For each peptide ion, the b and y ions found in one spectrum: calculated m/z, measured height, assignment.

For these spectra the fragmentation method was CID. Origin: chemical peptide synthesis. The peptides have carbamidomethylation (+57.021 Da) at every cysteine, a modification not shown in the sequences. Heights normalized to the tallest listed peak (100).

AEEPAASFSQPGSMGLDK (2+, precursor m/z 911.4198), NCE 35
m/z 262.140, Int. 1 y2
m/z 330.130, Int. 1 b3
m/z 375.224, Int. 1 y3
m/z 427.182, Int. 1 b4
m/z 432.245, Int. 7 y4
m/z 466.729, Int. 1 y9 2+
m/z 498.219, Int. 3 b5
m/z 510.245, Int. 1 y10 2+
m/z 563.286, Int. 4 y5
m/z 569.257, Int. 13 b6
m/z 583.779, Int. 1 y11 2+
m/z 627.295, Int. 1 y12 2+
m/z 650.318, Int. 3 y6
m/z 656.289, Int. 9 b7
m/z 662.814, Int. 1 y13 2+
m/z 698.332, Int. 1 y14 2+
m/z 707.339, Int. 3 y7
m/z 746.859, Int. 99 y15 2+
m/z 803.357, Int. 12 b8
m/z 804.392, Int. 100 y8
m/z 811.380, Int. 19 y16 2+
m/z 890.389, Int. 8 b9
m/z 932.451, Int. 7 y9
m/z 1018.448, Int. 49 b10
m/z 1019.483, Int. 45 y10
m/z 1115.500, Int. 1 b11
m/z 1166.551, Int. 19 y11
m/z 1172.522, Int. 1 b12
m/z 1253.583, Int. 30 y12
m/z 1259.554, Int. 3 b13
m/z 1324.620, Int. 10 y13
m/z 1390.594, Int. 6 b14
m/z 1395.657, Int. 1 y14
m/z 1447.616, Int. 1 b15
m/z 1492.710, Int. 6 y15
m/z 1560.700, Int. 3 b16
m/z 1621.753, Int. 1 y16
m/z 1675.727, Int. 1 b17

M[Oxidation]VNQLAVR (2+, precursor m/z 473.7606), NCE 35
m/z 175.119, Int. 18 y1
m/z 247.111, Int. 23 b2
m/z 274.187, Int. 28 y2
m/z 293.687, Int. 1 y5 2+
m/z 345.224, Int. 43 y3
m/z 350.709, Int. 3 y6 2+
m/z 361.154, Int. 9 b3
m/z 400.243, Int. 1 y7 2+
m/z 458.309, Int. 22 y4
m/z 489.213, Int. 9 b4
m/z 586.367, Int. 20 y5
m/z 602.297, Int. 17 b5
m/z 673.334, Int. 10 b6
m/z 700.410, Int. 100 y6
m/z 772.402, Int. 14 b7
m/z 799.478, Int. 4 y7

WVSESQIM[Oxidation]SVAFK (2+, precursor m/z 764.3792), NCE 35
m/z 286.155, Int. 16 b2
m/z 294.181, Int. 8 y2
m/z 365.218, Int. 23 y3
m/z 373.187, Int. 7 b3
m/z 406.223, Int. 1 y7 2+
m/z 464.287, Int. 6 y4
m/z 470.252, Int. 1 y8 2+
m/z 502.230, Int. 4 b4
m/z 513.768, Int. 5 y9 2+
m/z 551.319, Int. 18 y5
m/z 578.289, Int. 1 y10 2+
m/z 589.262, Int. 3 b5
m/z 621.805, Int. 8 y11 2+
m/z 671.340, Int. 4 y12 2+
m/z 698.354, Int. 25 y6
m/z 717.320, Int. 4 b6
m/z 811.438, Int. 25 y7
m/z 830.404, Int. 7 b7
m/z 939.497, Int. 15 y8
m/z 977.440, Int. 7 b8
m/z 1026.529, Int. 33 y9
m/z 1064.472, Int. 2 b9
m/z 1155.571, Int. 12 y10
m/z 1163.540, Int. 11 b10
m/z 1234.577, Int. 7 b11
m/z 1242.604, Int. 100 y11
m/z 1341.672, Int. 2 y12
m/z 1381.646, Int. 4 b12

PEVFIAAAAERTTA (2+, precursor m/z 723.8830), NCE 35
m/z 227.103, Int. 12 b2
m/z 292.150, Int. 2 y3
m/z 326.171, Int. 28 b3
m/z 360.188, Int. 2 y7 2+
m/z 431.225, Int. 3 y9 2+
m/z 448.251, Int. 26 y4
m/z 473.239, Int. 23 b4
m/z 561.301, Int. 2 y11 2+
m/z 577.294, Int. 44 y5
m/z 578.311, Int. 51 b11 2+
m/z 586.324, Int. 39 b5
m/z 628.835, Int. 39 b12 2+
m/z 648.331, Int. 83 y6
m/z 657.361, Int. 65 b6
m/z 675.357, Int. 10 y13 2+
m/z 679.359, Int. 61 b13 2+
m/z 719.368, Int. 8 y7
m/z 728.398, Int. 7 b7
m/z 790.405, Int. 80 y8
m/z 799.435, Int. 43 b8
m/z 861.442, Int. 100 y9
m/z 870.472, Int. 28 b9
m/z 974.527, Int. 36 y10
m/z 999.515, Int. 17 b10
m/z 1121.595, Int. 32 y11
m/z 1155.616, Int. 25 b11
m/z 1220.663, Int. 20 y12
m/z 1256.663, Int. 15 b12
m/z 1349.706, Int. 1 y13

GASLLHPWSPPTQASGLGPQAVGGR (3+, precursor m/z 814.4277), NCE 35
m/z 230.137, Int. 1 y5 2+
m/z 232.140, Int. 1 y2
m/z 289.162, Int. 9 y3
m/z 290.166, Int. 1 b6 2+
m/z 294.167, Int. 1 y6 2+
m/z 329.182, Int. 1 b4
m/z 342.693, Int. 4 y7 2+
m/z 371.204, Int. 2 y8 2+
m/z 388.230, Int. 6 y4
m/z 427.746, Int. 3 y9 2+
m/z 442.266, Int. 3 b5
m/z 456.257, Int. 3 y10 2+
m/z 459.267, Int. 7 y5
m/z 475.248, Int. 2 b9 2+
m/z 499.773, Int. 6 y11 2+
m/z 523.775, Int. 1 b10 2+
m/z 535.291, Int. 2 y12 2+
m/z 572.301, Int. 5 b11 2+
m/z 579.325, Int. 6 b6
m/z 587.326, Int. 3 y6
m/z 622.825, Int. 3 b12 2+
m/z 676.378, Int. 4 b7
m/z 684.379, Int. 44 y7
m/z 686.854, Int. 5 b13 2+
m/z 698.371, Int. 4 y15 2+
m/z 722.373, Int. 34 b14 2+
m/z 741.400, Int. 85 y8
m/z 746.897, Int. 19 y16 2+
m/z 765.889, Int. 16 b15 2+
m/z 790.413, Int. 6 y17 2+
m/z 794.399, Int. 26 b16 2+
m/z 850.941, Int. 100 b17 2+
m/z 854.484, Int. 13 y9
m/z 862.457, Int. 6 b8
m/z 879.452, Int. 70 b18 2+
m/z 883.453, Int. 1 y18 2+
m/z 911.506, Int. 17 y10
m/z 927.979, Int. 2 b19 2+
m/z 931.979, Int. 10 y19 2+
m/z 949.489, Int. 15 b9
m/z 992.008, Int. 6 b20 2+
m/z 998.538, Int. 15 y11
m/z 1000.508, Int. 6 y20 2+
m/z 1027.526, Int. 16 b21 2+
m/z 1046.542, Int. 2 b10
m/z 1057.051, Int. 4 y21 2+
m/z 1069.575, Int. 8 y12
m/z 1134.082, Int. 2 b24 2+
m/z 1143.595, Int. 1 b11
m/z 1192.627, Int. 1 y24 2+
m/z 1197.633, Int. 2 y13
m/z 1244.642, Int. 3 b12
m/z 1298.681, Int. 2 y14
m/z 1372.701, Int. 2 b13
m/z 1395.734, Int. 1 y15
m/z 1443.738, Int. 4 b14
m/z 1530.770, Int. 1 b15
m/z 1587.791, Int. 1 b16
m/z 1700.875, Int. 1 b17

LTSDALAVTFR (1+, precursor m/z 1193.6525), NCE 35
m/z 417.198, Int. 1 b4
m/z 423.235, Int. 2 y3
m/z 488.235, Int. 2 b5
m/z 522.303, Int. 2 y4
m/z 593.341, Int. 1 y5
m/z 601.319, Int. 1 b6
m/z 672.356, Int. 3 b7
m/z 706.425, Int. 3 y6
m/z 771.425, Int. 2 b8
m/z 777.462, Int. 100 y7
m/z 872.472, Int. 1 b9
m/z 892.489, Int. 3 y8
m/z 979.521, Int. 2 y9
m/z 1019.541, Int. 1 b10
m/z 1080.568, Int. 1 y10

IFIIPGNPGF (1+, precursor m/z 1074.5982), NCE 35
m/z 320.160, Int. 3 y3
m/z 374.244, Int. 2 b3
m/z 434.203, Int. 2 y4
m/z 487.328, Int. 2 b4
m/z 491.225, Int. 1 y5
m/z 584.381, Int. 1 b5
m/z 588.278, Int. 100 y6
m/z 641.402, Int. 1 b6
m/z 701.362, Int. 26 y7
m/z 755.445, Int. 34 b7
m/z 814.446, Int. 3 y8
m/z 852.498, Int. 2 b8
m/z 909.519, Int. 6 b9
m/z 961.514, Int. 1 y9

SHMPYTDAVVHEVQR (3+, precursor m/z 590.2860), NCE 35
m/z 175.119, Int. 2 y1
m/z 225.098, Int. 16 b2
m/z 227.099, Int. 2 b4 2+
m/z 266.148, Int. 1 y4 2+
m/z 303.178, Int. 2 y2
m/z 334.677, Int. 4 y5 2+
m/z 356.139, Int. 22 b3
m/z 359.155, Int. 2 b6 2+
m/z 384.212, Int. 4 y6 2+
m/z 402.246, Int. 4 y3
m/z 416.668, Int. 3 b7 2+
m/z 469.264, Int. 11 y8 2+
m/z 501.721, Int. 5 b9 2+
m/z 531.289, Int. 8 y4
m/z 551.255, Int. 4 b10 2+
m/z 577.302, Int. 5 y10 2+
m/z 616.255, Int. 1 b5
m/z 658.833, Int. 2 y11 2+
m/z 668.347, Int. 12 y5
m/z 684.306, Int. 3 b12 2+
m/z 707.360, Int. 100 y12 2+
m/z 717.302, Int. 2 b6
m/z 733.840, Int. 2 b13 2+
m/z 767.416, Int. 8 y6
m/z 772.880, Int. 76 y13 2+
m/z 797.870, Int. 2 b14 2+
m/z 832.329, Int. 4 b7
m/z 841.409, Int. 2 y14 2+
m/z 866.484, Int. 2 y7
m/z 903.367, Int. 5 b8
m/z 937.521, Int. 3 y8
m/z 1002.435, Int. 5 b9
m/z 1052.548, Int. 1 y9
m/z 1101.503, Int. 2 b10
m/z 1153.596, Int. 1 y10

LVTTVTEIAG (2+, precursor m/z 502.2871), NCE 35
m/z 147.076, Int. 2 y2
m/z 213.160, Int. 5 b2
m/z 260.160, Int. 6 y3
m/z 314.207, Int. 8 b3
m/z 389.203, Int. 59 y4
m/z 490.251, Int. 100 y5
m/z 514.324, Int. 28 b5
m/z 589.319, Int. 4 y6
m/z 615.371, Int. 36 b6
m/z 690.367, Int. 1 y7
m/z 744.414, Int. 9 b7
m/z 791.415, Int. 3 y8
m/z 857.498, Int. 35 b8
m/z 890.483, Int. 4 y9
m/z 928.535, Int. 3 b9

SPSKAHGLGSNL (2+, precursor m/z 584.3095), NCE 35
m/z 185.092, Int. 10 b2
m/z 246.145, Int. 13 y2
m/z 272.124, Int. 4 b3
m/z 333.172, Int. 6 b7 2+
m/z 333.177, Int. 6 y3
m/z 390.198, Int. 16 y4
m/z 400.219, Int. 14 b4
m/z 418.225, Int. 8 b9 2+
m/z 448.751, Int. 4 y9 2+
m/z 461.741, Int. 18 b10 2+
m/z 471.256, Int. 33 b5
m/z 492.267, Int. 56 y10 2+
m/z 503.282, Int. 11 y5
m/z 518.762, Int. 100 b11 2+
m/z 540.793, Int. 40 y11 2+
m/z 560.304, Int. 58 y6
m/z 608.315, Int. 56 b6
m/z 665.337, Int. 15 b7
m/z 697.363, Int. 35 y7
m/z 768.400, Int. 31 y8
m/z 778.421, Int. 59 b8
m/z 835.442, Int. 16 b9
m/z 896.495, Int. 16 y9
m/z 922.474, Int. 17 b10
m/z 983.527, Int. 21 y10
m/z 1036.517, Int. 1 b11
m/z 1080.580, Int. 1 y11

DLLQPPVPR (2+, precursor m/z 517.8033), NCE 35
m/z 175.119, Int. 1 y1
m/z 229.118, Int. 11 b2
m/z 234.650, Int. 1 y4 2+
m/z 272.172, Int. 8 y2
m/z 283.176, Int. 2 y5 2+
m/z 342.202, Int. 27 b3
m/z 347.206, Int. 3 y6 2+
m/z 371.240, Int. 1 y3
m/z 403.748, Int. 10 y7 2+
m/z 460.290, Int. 1 y8 2+
m/z 468.293, Int. 2 y4
m/z 470.261, Int. 39 b4
m/z 565.346, Int. 100 y5
m/z 567.314, Int. 2 b5
m/z 664.366, Int. 1 b6
m/z 693.404, Int. 15 y6
m/z 763.435, Int. 7 b7
m/z 806.488, Int. 7 y7
m/z 860.488, Int. 1 b8
m/z 919.572, Int. 1 y8

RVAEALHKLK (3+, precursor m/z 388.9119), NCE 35
m/z 147.113, Int. 7 y1
m/z 164.111, Int. 1 b3 2+
m/z 228.632, Int. 2 b4 2+
m/z 256.177, Int. 1 b2
m/z 260.197, Int. 14 y2
m/z 263.179, Int. 38 y4 2+
m/z 264.150, Int. 4 b5 2+
m/z 319.721, Int. 14 y5 2+
m/z 320.692, Int. 3 b6 2+
m/z 327.214, Int. 8 b3
m/z 355.240, Int. 63 y6 2+
m/z 389.222, Int. 1 b7 2+
m/z 419.761, Int. 1 y7 2+
m/z 453.269, Int. 43 b8 2+
m/z 455.279, Int. 5 y8 2+
m/z 456.257, Int. 71 b4
m/z 504.814, Int. 1 y9 2+
m/z 509.811, Int. 64 b9 2+
m/z 525.351, Int. 61 y4
m/z 527.294, Int. 100 b5
m/z 638.435, Int. 5 y5
m/z 640.378, Int. 43 b6
m/z 709.472, Int. 1 y6
m/z 777.437, Int. 5 b7
m/z 838.515, Int. 1 y7
m/z 909.552, Int. 1 y8

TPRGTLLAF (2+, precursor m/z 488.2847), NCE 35
m/z 166.086, Int. 47 y1
m/z 199.108, Int. 1 b2
m/z 237.123, Int. 10 y2
m/z 257.143, Int. 1 b5 2+
m/z 350.207, Int. 4 y3
m/z 355.209, Int. 4 b3
m/z 370.227, Int. 3 b7 2+
m/z 389.235, Int. 4 y7 2+
m/z 405.745, Int. 100 b8 2+
m/z 412.230, Int. 1 b4
m/z 463.292, Int. 25 y4
m/z 513.278, Int. 3 b5
m/z 564.339, Int. 1 y5
m/z 621.361, Int. 1 y6
m/z 626.362, Int. 5 b6
m/z 739.446, Int. 17 b7
m/z 810.483, Int. 57 b8